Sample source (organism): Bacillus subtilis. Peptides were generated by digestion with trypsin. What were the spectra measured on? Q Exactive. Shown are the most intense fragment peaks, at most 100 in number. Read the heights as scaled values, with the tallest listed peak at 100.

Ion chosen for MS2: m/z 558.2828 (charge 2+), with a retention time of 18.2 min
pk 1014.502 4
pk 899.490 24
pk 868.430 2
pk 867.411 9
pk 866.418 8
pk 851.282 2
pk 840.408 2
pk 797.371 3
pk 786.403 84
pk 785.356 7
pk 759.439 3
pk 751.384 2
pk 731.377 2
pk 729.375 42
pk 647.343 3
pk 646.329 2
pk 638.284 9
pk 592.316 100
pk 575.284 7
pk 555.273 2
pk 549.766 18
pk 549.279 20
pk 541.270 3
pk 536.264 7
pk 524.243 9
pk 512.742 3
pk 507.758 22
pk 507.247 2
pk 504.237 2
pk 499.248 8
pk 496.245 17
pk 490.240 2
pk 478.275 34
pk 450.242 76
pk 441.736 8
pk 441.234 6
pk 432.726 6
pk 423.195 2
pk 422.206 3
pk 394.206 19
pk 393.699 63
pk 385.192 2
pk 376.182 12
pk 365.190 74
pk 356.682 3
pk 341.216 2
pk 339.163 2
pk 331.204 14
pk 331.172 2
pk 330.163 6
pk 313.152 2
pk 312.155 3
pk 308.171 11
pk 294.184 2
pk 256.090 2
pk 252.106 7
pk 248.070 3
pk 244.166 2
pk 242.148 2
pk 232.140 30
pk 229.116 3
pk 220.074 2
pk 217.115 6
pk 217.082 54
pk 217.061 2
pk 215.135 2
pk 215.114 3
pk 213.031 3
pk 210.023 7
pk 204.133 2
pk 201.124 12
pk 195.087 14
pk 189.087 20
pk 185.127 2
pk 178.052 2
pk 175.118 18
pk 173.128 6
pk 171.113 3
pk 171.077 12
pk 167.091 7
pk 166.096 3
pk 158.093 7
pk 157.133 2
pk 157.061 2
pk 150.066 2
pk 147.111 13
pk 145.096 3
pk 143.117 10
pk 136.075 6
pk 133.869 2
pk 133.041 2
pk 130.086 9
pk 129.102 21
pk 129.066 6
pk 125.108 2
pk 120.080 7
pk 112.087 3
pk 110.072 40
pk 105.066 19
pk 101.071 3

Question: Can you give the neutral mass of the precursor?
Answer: The neutral mass is 1114.551 Da, from (m/z − 1.00728) × 2.

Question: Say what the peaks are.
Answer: 175.118 is y1; 232.140 is y2; 331.204 is y3; 478.275 is y4; 592.316 is y5; 729.375 is y6; 365.190 is y6(2+); 786.403 is y7; 393.699 is y7(2+); 899.490 is y8; 450.242 is y8(2+); 1014.502 is y9; 507.758 is y9(2+); 217.082 is b2; 330.163 is b3; 524.243 is b5; 638.284 is b6; 785.356 is b7; 158.093 is y1-17; 215.114 is y2-17; 575.284 is y5-17; 356.682 is y6-17(2+); 385.192 is y7-17(2+); 441.736 is y8-17(2+); 499.248 is y9-17(2+); 312.155 is b3-18; 866.418 is b8-18; 867.411 is b8-17; 189.087 is a2; 496.245 is a5; 549.279 is parent-18(2+); 549.766 is parent-17(2+); 143.117 is internal LG-28; 167.091 is internal GH-28; 171.113 is internal LG; 195.087 is internal GH; 201.124 is internal DL-28; 229.116 is internal DL; 252.106 is internal HN; 308.171 is internal LGH; 423.195 is internal DLGH; 110.072 is imm H; 112.087 is imm R-17; 120.080 is imm F

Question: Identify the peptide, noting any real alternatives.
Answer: TDLGHNFVGR
Chance of being right: 99%
Other contenders: none in contention